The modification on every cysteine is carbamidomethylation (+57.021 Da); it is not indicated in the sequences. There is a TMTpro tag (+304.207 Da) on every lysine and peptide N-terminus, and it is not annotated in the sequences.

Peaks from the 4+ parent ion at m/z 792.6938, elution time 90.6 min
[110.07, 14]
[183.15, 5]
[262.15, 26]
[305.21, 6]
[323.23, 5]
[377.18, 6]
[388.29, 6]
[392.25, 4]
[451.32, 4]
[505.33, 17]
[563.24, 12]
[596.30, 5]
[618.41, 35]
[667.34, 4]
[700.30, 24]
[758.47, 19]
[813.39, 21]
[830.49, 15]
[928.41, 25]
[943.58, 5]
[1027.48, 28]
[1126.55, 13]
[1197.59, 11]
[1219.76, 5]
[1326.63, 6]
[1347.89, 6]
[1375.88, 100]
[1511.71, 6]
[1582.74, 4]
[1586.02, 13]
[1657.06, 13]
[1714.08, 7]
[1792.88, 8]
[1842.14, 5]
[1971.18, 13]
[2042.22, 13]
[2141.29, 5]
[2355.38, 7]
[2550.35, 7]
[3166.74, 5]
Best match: SLIPDIKPLAGQEAVVDLHADDSR (secure, 99%)
Calculated mass: 3166.7483 Da | Error: -0.7 ppm | Backbone bonds with an ion: 19 of 23 | Protein: Apoptotic chromatin condensation inducer in the nucleus (Acin1, E9PST5) | Protein positions: 874-897 | Neutral mass: 3166.746 Da
Labelled peaks: y2 at 262.15; y3 at 377.18; y5 at 563.24; y6 at 700.30; y7 at 813.39; y8 at 928.41; y9 at 1027.48; y10 at 1126.55; y11 at 1197.59; y12 at 1326.63; y14 at 1511.71; y15 at 1582.74; y17 at 1792.88; y21 at 2550.35; b1 at 392.25; b2 at 505.33; b3 at 618.41; b5 at 830.49; b6 at 943.58; b7 at 1375.88; b9 at 1586.02; b10 at 1657.06; b11 at 1714.08; b12 at 1842.14; b13 at 1971.18; b14 at 2042.22; b15 at 2141.29; b17 at 2355.38; a7 at 1347.89; int(PLAGQE) at 596.30; int(PDIK) at 758.47; Imm-H at 110.07; whole tag at 305.21

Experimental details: Organism: Rattus norvegicus. The sample: material: hippocampus; time: young adult (8 weeks old at start); tmt mix: ethanol gavage and water gavage rats; fraction: 6. Cleavage enzyme: trypsin. Measurements were performed with Q Exactive HF as the instrument.